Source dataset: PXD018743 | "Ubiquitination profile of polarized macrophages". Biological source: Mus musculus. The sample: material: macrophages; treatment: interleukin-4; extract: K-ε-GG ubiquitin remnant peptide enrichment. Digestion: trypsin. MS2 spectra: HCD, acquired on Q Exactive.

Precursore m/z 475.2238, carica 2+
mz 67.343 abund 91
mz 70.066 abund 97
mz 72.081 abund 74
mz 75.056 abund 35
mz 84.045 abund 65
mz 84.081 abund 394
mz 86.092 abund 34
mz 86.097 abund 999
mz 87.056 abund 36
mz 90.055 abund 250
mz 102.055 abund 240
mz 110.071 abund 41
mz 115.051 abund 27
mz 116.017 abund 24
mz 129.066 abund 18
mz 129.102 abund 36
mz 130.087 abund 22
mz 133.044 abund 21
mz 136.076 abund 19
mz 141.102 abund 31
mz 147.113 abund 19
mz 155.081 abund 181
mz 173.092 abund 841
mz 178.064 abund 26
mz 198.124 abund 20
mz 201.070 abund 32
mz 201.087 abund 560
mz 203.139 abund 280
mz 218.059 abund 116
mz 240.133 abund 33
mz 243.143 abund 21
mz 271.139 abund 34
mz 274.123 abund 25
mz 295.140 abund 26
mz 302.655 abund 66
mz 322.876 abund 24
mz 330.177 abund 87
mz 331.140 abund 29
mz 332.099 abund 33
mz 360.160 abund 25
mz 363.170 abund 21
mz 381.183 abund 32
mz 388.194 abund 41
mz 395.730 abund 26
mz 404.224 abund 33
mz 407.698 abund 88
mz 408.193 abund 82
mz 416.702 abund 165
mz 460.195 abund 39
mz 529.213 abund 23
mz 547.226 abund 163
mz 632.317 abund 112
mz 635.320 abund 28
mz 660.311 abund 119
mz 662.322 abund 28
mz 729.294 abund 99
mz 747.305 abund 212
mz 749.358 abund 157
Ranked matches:
- AESK[+114.0429]GC[+57.0215]LA (0.99)
Mods: a diglycine remnant of ubiquitin on K4 and carbamidomethylation on C6
Chemical formula: C37H64N12O15S
Precursor mass error: -0.5 ppm
Intensity explained: 65%
Bonds covered: 5 of 7
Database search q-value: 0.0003
Protein match: Protein PML (Pml, Q60953)
Residues: 878-885
Measured neutral mass: 948.433 Da
Stretches of unproven order: A1-E2, K4-G5
Annotated peaks:
86.097 → imm. L/I
173.092 → a2
201.087 → b2
203.139 → y2
90.055 → y1
102.055 → imm. E
747.305 → b6
547.226 → int(SK[+114.0429]GC[+57.0215])
749.358 → y6
218.059 → int(GC[+57.0215])
729.294 → b6-H2O
330.177 → int(SK[+114.0429])
84.045 → imm. E-H2O
460.195 → int(K[+114.0429]GC[+57.0215])
662.322 → y5
274.123 → int(C[+57.0215]L)
133.044 → imm. C(cam)
363.170 → y3